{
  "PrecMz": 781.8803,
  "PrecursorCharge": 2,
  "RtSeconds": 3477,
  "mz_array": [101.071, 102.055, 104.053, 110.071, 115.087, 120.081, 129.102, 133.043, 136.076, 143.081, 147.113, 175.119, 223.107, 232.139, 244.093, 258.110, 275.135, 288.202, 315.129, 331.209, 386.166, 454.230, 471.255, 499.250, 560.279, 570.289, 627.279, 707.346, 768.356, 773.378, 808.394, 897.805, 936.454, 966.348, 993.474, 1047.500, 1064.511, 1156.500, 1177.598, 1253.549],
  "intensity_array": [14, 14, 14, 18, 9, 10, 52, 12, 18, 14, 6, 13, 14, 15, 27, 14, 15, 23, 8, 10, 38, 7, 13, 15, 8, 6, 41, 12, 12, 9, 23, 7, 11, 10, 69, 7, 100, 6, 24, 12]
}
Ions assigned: 175.119 y1+, 232.139 y2+, 331.209 y3+, 560.279 y5+, 707.346 y6+, 808.394 y7+, 936.454 y8+, 993.474 y9+, 1064.511 y10+, 1177.598 y11+, 143.081 b2+, 258.110 b3+, 386.166 b4+, 499.250 b5+, 570.289 b6+, 115.087 a2+, 471.255 a5+, 244.093 DQ internal, 315.129 ADQ internal, 101.071 immonium Q, 120.081 immonium F
Best candidate: AADQIAGQTFNDVGR - 0.99
Modified residues: none
Chemical formula: C65H103N21O24
Calculated monoisotopic mass: 1561.7485 Da
Precursor mass error: -1.6 ppm
Explained intensity: 60%
Bonds covered: 12 of 14

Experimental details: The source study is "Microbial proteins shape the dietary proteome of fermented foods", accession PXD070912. Conditions of this sample: material: tempeh; extract: SDS lysate, S-Trap tryptic peptides. The digest was prepared with trypsin. Mass spectrometer: Orbitrap Exploris 480. Fragmentation method: HCD.